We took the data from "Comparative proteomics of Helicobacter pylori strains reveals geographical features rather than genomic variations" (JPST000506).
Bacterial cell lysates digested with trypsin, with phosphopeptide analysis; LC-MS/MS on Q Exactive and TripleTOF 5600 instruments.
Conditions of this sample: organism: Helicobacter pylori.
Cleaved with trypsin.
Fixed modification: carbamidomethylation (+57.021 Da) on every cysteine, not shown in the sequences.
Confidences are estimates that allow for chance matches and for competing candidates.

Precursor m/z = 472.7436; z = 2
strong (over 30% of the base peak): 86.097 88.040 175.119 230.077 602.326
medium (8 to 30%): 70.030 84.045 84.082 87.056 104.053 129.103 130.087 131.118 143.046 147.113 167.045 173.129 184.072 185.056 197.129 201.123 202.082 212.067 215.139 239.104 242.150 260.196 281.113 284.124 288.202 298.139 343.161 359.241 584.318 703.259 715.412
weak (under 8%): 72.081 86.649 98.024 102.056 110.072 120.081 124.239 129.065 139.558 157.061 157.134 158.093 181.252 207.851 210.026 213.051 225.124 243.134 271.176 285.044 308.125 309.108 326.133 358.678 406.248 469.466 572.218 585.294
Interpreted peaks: y1 +R = 175.119, y2 +L = 288.202, y3 +A = 359.241, y5 +EN = 602.326, y6 +L = 715.412, b2 +ND = 230.077, b3 +L = 343.161, y1-NH3 = 158.093, y2-NH3 = 271.176, y5-H2O = 584.318, y5-NH3 = 585.294, b2-H2O = 212.067, b2-NH3 = 213.051, b3-NH3 = 326.133, a1 = 87.056, a2 = 202.082, internal LE-CO = 215.139, internal LE-H2O = 225.124, internal LE = 243.134, immonium E-H2O = 84.045, immonium L/I = 86.097, immonium D = 88.040, immonium E = 102.056
Ranked matches:
* NDLENALR - almost certain, 99%
Mods: none
Molecular formula: C38H65N13O15
Calculated monoisotopic mass: 943.4723 Da
Mass error: +0.4 ppm
Share of listed intensity explained: 63%
Source protein: Beta sliding clamp (dnaN, O25242)
Taxon: Helicobacter pylori
Precursor neutral mass: 943.473 Da